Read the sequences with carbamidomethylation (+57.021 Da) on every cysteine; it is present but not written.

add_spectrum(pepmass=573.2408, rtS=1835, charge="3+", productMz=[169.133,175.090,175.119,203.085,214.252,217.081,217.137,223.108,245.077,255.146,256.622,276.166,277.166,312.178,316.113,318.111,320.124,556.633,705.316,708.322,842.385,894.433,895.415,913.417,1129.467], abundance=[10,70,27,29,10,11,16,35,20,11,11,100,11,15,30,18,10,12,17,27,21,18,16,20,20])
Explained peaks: 175.119 (y1) | 276.166 (y2) | 705.316 (y6) | 842.385 (y7) | 913.417 (y8) | 1129.467 (y10) | 203.085 (b2) | 318.111 (b3) | 895.415 (y8-H2O) | 175.090 (a2) | 217.081 (internal SE) | 245.077 (internal DE) | 316.113 (internal ADE)
Matches: {"MADEAASEAHQEGDTR": 0.99}
Modified residues: none
Precursor error: -0.2 ppm
Explained intensity: 68%
Bonds covered: 8 of 15

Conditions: The sample derives from Rattus norvegicus. Recorded for this sample: strain: Sprague-Dawley; material: liver; treatment: none (standard diet alone); dose: 0 mg/kg body weight; medium: standard diet; time: 12 weeks. The digesting enzyme was trypsin. Instrument = Q Exactive; fragmentation = HCD.